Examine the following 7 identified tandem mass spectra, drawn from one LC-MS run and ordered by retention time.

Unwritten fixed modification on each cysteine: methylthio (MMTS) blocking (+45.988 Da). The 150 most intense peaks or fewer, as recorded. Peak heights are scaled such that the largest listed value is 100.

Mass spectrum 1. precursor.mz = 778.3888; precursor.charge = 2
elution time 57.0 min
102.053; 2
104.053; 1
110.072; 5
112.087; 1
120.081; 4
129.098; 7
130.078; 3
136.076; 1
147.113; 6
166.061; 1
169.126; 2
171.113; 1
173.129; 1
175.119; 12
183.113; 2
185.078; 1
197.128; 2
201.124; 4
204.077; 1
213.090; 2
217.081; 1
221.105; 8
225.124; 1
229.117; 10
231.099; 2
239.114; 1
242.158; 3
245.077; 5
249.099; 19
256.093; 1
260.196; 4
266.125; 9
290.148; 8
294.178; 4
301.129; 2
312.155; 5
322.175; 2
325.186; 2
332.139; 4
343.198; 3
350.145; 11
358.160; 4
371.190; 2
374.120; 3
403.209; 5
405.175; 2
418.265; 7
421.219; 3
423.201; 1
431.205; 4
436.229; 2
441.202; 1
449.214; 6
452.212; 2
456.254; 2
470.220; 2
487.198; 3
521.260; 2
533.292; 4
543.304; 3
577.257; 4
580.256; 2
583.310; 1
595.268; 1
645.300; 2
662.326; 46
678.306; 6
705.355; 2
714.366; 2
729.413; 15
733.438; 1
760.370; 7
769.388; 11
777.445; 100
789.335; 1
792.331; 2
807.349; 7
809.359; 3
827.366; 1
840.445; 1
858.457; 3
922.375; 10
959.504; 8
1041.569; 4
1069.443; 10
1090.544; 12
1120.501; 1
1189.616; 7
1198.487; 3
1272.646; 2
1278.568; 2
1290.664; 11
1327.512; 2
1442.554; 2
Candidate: QHTVMTEPVDSALK
Posterior probability: 90%
Chemical formula: C66H110N18O23S
Matched intensity: 32%
Precursor neutral mass: 1554.763 Da
Stretches of unproven order: P8-V9, S11-A12
Interpreted peaks: imm(M) 104.053, imm(H) 110.072, y1 147.113, b2-NH3 249.099, y2 260.196, b2 266.125, internal PVD 312.155, b3-NH3 350.145, y4 418.265, y8-NH3²⁺ 421.219, b4-NH3 449.214, y5 533.292, b5-NH3 580.256, internal PVDSAL 583.310, y13-H2O²⁺ 705.355, y13²⁺ 714.366, y7 729.413, parent-H2O²⁺ 769.388, b7-H2O 809.359, b7 827.366, y8-H2O 840.445, y8 858.457, y9 959.504, y10 1090.544, b10-H2O 1120.501, y11 1189.616, y12-H2O 1272.646, b12-H2O 1278.568, y12 1290.664
Apparently also in the isolation window: LDEEFDETTADDR (2+), giving y1 175.119, b2 229.117, y2 290.148, b3 358.160, y3 405.175, y5 577.257, y6 678.306, y7 807.349, y8 922.375, y9 1069.443, y10 1198.487, y12 1442.554

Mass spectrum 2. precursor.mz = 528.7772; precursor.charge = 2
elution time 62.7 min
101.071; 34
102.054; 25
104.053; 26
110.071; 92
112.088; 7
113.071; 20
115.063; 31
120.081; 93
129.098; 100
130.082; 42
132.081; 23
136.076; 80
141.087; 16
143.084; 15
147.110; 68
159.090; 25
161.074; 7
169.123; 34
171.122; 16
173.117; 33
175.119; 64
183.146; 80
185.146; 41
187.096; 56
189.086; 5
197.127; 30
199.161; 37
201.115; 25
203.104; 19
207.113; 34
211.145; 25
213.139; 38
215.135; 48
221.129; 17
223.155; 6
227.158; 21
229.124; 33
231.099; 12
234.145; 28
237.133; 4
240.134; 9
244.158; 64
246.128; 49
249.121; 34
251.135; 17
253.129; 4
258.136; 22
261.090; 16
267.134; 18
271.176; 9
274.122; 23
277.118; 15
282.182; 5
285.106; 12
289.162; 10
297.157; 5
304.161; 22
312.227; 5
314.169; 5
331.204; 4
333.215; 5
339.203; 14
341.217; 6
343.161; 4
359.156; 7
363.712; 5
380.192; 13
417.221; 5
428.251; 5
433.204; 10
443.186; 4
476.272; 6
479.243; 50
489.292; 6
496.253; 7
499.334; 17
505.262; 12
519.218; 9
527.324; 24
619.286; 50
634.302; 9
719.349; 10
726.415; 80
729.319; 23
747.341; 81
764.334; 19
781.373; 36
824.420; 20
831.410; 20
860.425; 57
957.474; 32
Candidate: VPIQWEER
Posterior probability: 99%
Chemical formula: C48H73N13O14
Matched intensity: 20%
Precursor neutral mass: 1055.540 Da
Stretches of unproven order: none
Interpreted peaks: imm(Q) 101.071, imm(E) 102.054, imm(R-NH3) 112.088, imm(W) 159.090, y1 175.119, b2 197.127, y2 304.161, y3 433.204, y7²⁺ 479.243, y4 619.286, y5 747.341, y6 860.425, y7 957.474

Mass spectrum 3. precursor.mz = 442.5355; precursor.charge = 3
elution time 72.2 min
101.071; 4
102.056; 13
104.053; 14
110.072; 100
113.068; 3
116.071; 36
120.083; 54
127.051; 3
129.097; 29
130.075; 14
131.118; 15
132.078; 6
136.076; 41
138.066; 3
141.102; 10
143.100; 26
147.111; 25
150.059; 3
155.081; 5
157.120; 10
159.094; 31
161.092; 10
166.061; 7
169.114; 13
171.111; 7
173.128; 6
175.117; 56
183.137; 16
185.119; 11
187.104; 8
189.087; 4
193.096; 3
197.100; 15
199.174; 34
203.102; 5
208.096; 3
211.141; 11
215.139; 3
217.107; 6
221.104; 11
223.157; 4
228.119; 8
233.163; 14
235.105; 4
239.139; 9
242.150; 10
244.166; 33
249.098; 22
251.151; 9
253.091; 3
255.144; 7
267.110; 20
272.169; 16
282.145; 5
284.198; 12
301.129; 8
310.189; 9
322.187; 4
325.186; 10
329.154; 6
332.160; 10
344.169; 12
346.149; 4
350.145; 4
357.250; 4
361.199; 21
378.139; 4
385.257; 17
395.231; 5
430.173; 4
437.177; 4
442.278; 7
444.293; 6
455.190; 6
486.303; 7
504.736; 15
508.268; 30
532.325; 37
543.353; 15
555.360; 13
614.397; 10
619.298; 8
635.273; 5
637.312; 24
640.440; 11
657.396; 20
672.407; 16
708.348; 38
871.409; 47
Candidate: STEHYAEFWR
Posterior probability: 99%
Chemical formula: C61H80N16O18
Matched intensity: 40%
Protein match: Enoyl-CoA delta isomerase 1, mitochondrial (ECI1, A0A8V0YYX3)
Precursor neutral mass: 1324.585 Da
Stretches of unproven order: S1-T2
Interpreted peaks: imm(E) 102.056, imm(H) 110.072, imm(F) 120.083, imm(Y) 136.076, imm(W) 159.094, a2 161.092, y1 175.117, b2 189.087, y2-NH3 344.169, y2 361.199, internal EHY 430.173, b4-H2O 437.177, b4 455.190, y7²⁺ 504.736, y3 508.268, y4-H2O 619.298, y4 637.312, y5 708.348, y6 871.409

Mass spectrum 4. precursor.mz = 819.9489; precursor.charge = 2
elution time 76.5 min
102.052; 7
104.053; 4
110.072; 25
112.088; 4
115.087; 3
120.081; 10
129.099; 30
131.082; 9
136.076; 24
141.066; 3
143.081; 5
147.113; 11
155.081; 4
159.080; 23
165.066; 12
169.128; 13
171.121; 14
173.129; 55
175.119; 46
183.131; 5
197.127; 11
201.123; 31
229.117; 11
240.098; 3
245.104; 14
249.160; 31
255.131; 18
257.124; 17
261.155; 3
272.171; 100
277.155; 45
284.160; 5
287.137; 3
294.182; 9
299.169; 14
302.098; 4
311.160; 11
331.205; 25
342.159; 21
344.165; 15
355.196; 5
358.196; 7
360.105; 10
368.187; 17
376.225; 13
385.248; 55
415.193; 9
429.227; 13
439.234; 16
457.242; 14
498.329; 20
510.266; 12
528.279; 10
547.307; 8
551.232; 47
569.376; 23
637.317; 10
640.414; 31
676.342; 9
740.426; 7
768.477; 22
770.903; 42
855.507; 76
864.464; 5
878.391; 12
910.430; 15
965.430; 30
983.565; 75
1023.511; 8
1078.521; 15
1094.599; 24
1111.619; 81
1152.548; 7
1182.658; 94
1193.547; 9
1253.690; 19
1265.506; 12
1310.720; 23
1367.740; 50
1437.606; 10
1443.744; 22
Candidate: SALGGAAQQSQAALLPR
Posterior probability: 99%
Chemical formula: C69H119N23O23
Matched intensity: 47%
Protein match: Progesterone receptor membrane component 2 (PGRMC2, Q5ZLX0)
Precursor neutral mass: 1637.883 Da
Stretches of unproven order: S1-A2, L3-G4, A13-L15
Interpreted peaks: imm(R-NH3) 112.088, internal AA-CO 115.087, a2 131.082, b2-H2O 141.066, internal AA 143.081, b2 159.080, y1 175.119, internal QQ 257.124, y2 272.171, internal SQA 287.137, internal AQQS 415.193, b6-H2O 439.234, b6 457.242, b7-H2O 510.266, b7 528.279, y10-H2O²⁺ 547.307, y5 569.376, y6 640.414, y7 768.477, y8 855.507, y9 983.565, y10-NH3 1094.599, y10 1111.619, y11 1182.658, y12 1253.690, y13 1310.720, b15 1367.740
Apparently also in the isolation window: SLEDDLSSDTSGHFK (2+), giving y1 147.113, b2 201.123, y2 294.182, y6 676.342, y9 965.430, y10 1078.521, y11 1193.547, y13 1437.606

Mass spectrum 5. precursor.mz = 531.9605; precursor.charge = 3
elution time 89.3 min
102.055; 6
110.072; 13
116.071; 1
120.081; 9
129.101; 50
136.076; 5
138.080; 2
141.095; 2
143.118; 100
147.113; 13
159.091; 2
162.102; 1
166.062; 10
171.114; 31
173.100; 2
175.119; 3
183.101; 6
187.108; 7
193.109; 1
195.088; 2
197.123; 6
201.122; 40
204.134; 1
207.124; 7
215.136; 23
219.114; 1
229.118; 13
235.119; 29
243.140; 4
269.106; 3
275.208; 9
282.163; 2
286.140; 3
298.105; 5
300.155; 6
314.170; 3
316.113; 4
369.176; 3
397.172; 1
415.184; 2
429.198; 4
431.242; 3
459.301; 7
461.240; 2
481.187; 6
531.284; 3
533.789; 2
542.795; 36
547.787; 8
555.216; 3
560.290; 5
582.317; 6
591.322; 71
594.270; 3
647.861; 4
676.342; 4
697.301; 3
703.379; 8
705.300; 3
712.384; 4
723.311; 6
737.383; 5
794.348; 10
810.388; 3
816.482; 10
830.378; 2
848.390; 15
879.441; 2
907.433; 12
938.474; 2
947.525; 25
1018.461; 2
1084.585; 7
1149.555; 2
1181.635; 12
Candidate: AVEIPHMDIEALKK
Posterior probability: 99%
Chemical formula: C71H120N18O21S
Matched intensity: 72%
Precursor neutral mass: 1592.860 Da
Stretches of unproven order: A1-V2, D8-L12
Interpreted peaks: imm(E) 102.055, imm(H) 110.072, y1-H2O 129.101, a2 143.118, y1 147.113, b2 171.114, internal VE-CO 201.122, internal PH-CO 207.124, internal VE 229.118, internal PH 235.119, internal HM 269.106, y2 275.208, b3 300.155, internal IEA 314.170, internal DIEA 429.198, internal PHMD 481.187, y9-H2O²⁺ 533.789, y9²⁺ 542.795, y10-H2O²⁺ 582.317, y10²⁺ 591.322, internal PHMDI 594.270, y11²⁺ 647.861, y12-H2O²⁺ 703.379, y12²⁺ 712.384, internal PHMDIE 723.311, y7 816.482, y8 947.525, y9 1084.585, y10 1181.635

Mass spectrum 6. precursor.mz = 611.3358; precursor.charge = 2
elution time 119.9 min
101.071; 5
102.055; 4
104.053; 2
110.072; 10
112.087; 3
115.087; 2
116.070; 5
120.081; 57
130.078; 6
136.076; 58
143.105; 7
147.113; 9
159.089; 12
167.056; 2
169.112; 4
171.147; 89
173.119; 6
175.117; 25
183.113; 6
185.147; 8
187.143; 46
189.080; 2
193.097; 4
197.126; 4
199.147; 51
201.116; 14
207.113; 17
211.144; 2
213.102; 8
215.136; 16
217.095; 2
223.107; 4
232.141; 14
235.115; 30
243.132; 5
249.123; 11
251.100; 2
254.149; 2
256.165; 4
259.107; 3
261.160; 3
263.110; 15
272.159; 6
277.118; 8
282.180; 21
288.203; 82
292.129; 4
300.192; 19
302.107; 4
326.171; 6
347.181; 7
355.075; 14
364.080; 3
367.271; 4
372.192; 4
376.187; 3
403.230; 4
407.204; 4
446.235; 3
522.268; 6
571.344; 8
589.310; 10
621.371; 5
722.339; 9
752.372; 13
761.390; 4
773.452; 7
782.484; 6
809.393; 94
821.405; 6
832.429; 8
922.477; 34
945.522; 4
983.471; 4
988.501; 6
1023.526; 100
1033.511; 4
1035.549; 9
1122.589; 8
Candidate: VVTLGYWDIR
Posterior probability: 99%
Chemical formula: C58H88N14O15
Matched intensity: 56%
Protein match: Glutathione S-transferase 2 (GSTM2, P20136)
Precursor neutral mass: 1220.657 Da
Stretches of unproven order: none
Interpreted peaks: imm(R-NH3) 112.087, imm(Y) 136.076, imm(W) 159.089, a2 171.147, y1 175.117, b2 199.147, internal TLG-H2O 254.149, internal TLG 272.159, b3-H2O 282.180, y2 288.203, b3 300.192, y3 403.230, y4 589.310, y5 752.372, y6 809.393, y7 922.477, y8 1023.526, y9 1122.589

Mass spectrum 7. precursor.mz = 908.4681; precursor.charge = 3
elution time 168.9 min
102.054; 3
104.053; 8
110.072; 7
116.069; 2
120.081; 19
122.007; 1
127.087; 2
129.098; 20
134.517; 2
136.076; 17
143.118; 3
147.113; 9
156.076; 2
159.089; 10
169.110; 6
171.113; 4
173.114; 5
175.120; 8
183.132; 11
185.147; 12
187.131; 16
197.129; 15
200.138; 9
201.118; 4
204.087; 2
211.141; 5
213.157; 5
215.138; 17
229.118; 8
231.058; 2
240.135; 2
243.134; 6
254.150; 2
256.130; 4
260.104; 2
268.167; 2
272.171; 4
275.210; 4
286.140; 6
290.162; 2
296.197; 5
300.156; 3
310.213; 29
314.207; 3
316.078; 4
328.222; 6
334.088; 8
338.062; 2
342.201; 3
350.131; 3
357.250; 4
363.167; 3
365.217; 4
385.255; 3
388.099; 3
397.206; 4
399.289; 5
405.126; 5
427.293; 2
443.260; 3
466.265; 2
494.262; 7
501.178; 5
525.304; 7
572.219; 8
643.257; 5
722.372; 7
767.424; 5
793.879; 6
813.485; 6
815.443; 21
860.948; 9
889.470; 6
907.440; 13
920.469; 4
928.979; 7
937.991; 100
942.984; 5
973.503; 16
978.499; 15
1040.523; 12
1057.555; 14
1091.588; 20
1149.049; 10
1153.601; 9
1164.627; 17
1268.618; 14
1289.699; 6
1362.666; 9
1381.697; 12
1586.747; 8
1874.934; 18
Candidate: LTLVCTTAPGPLELDLTGDLESYKK
Posterior probability: 99%
Chemical formula: C120H199N27O40S2
Matched intensity: 50%
Precursor neutral mass: 2722.382 Da
Stretches of unproven order: L1-T2, C5-T7, P11-E13, T17-D19, L20-E21, S22-Y23
Interpreted peaks: imm(E) 102.054, imm(Y) 136.076, y1 147.113, b2-H2O 197.129, internal LV 213.157, b2 215.138, internal LD 229.118, internal LE 243.134, y4-H2O²⁺ 254.150, internal GPL 268.167, y2 275.210, internal GDL 286.140, internal TLV-H2O 296.197, b3-H2O 310.213, internal TLV 314.207, b3 328.222, internal LDL 342.201, internal PGPL 365.217, internal GPLE 397.206, b4 427.293, internal PGPLE 494.262, y4 525.304, y6 767.424, y15²⁺ 860.948, y16²⁺ 889.470, y17-H2O²⁺ 928.979, y17²⁺ 937.991, y18²⁺ 973.503, y9 1040.523, y21²⁺ 1149.049, y10 1153.601, y11 1268.618, y12 1381.697, y17 1874.934

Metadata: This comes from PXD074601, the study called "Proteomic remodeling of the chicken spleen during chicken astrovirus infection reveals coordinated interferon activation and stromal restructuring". Origin (species): Gallus gallus. The sample: strain: specific-pathogen-free White Leghorn; material: spleen; time: 4 days post-infection. Cleaved with trypsin. For these measurements the instrument was Q Exactive.